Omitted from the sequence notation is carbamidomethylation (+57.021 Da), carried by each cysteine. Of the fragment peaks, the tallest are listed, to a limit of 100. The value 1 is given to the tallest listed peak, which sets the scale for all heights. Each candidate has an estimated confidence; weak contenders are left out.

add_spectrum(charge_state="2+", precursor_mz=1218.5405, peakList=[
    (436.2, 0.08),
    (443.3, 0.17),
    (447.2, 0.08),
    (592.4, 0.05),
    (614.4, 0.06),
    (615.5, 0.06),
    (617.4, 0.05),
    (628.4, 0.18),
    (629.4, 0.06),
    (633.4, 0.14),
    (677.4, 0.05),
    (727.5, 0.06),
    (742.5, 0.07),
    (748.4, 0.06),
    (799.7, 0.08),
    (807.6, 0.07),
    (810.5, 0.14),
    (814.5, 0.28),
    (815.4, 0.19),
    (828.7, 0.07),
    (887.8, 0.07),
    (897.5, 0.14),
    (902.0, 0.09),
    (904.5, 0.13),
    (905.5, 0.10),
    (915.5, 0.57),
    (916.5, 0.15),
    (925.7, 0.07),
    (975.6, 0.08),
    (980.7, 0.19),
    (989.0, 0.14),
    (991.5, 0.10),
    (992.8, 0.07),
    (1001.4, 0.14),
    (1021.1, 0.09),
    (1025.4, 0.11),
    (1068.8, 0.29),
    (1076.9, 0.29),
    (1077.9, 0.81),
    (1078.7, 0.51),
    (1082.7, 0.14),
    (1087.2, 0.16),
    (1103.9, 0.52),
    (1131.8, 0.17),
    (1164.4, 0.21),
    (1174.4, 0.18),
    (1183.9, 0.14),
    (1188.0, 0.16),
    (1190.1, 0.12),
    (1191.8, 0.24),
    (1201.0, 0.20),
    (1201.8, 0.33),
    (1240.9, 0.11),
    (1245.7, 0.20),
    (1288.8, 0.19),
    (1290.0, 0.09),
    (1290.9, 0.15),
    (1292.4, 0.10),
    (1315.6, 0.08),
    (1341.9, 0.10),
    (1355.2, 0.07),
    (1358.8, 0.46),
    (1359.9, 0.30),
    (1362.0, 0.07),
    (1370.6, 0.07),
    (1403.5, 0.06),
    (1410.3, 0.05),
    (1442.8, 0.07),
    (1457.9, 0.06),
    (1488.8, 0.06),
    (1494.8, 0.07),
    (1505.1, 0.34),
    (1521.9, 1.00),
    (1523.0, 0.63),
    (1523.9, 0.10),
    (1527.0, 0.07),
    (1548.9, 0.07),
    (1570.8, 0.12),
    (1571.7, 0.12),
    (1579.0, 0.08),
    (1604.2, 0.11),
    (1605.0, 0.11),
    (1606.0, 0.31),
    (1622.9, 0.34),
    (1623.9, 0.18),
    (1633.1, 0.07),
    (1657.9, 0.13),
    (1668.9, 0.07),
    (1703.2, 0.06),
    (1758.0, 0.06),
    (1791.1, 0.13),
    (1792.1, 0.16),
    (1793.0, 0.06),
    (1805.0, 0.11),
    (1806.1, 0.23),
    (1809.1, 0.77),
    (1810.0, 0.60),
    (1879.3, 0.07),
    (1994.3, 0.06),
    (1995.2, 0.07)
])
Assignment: GYNTPVFSHQNLYTWGQCTY (0.99)
Molecular formula: C111H150N28O33S
Order not shown by the fragments: Y2-T4, P5-V6, H9-Q10, G16-Q17, T19-Y20
Ion assignments:
| m/z | ion |
|---|---|
| 443.3 | y3 |
| 628.4 | y5 |
| 814.5 | y6 |
| 915.5 | y7 |
| 1191.8 | y9 |
| 1570.8 | y12 |
| 1657.9 | y13 |
| 1805.0 | y14 |
| 1001.4 | y16^2+ |
| 1190.1 | y19^2+ |
| 436.2 | b4 |
| 1131.8 | b10 |
| 1245.7 | b11 |
| 1358.8 | b12 |
| 1521.9 | b13 |
| 1622.9 | b14 |
| 1809.1 | b15 |
| 1077.9 | b18^2+ |
| 897.5 | y7-18 |
| 614.4 | b6-18 |
| 615.5 | b6-17 |
| 1341.9 | b12-17 |
| 1791.1 | b15-18 |
| 1792.1 | b15-17 |
| 975.6 | a9 |
| 629.4 | y5 isotope |
| 916.5 | y7 isotope |
| 1359.9 | b12 isotope |
| 1523.0 | b13 isotope |
| 1571.7 | y12 isotope |
| 1623.9 | b14 isotope |
| 1793.0 | b15-17 isotope |
| 1810.0 | b15 isotope |

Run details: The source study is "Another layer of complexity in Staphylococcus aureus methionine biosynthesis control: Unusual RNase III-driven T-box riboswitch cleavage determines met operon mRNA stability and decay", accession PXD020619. Organism(s): Staphylococcus aureus subsp. aureus str. Newman. Experimental condition: strain: Newman; material: cells; medium: chemically defined medium without methionine; treatment: methionine addition after methionine deprivation; dose: 10 mM methionine. The sample was digested using trypsin. Fragment masses are of low resolution, good to about 0.5 m/z.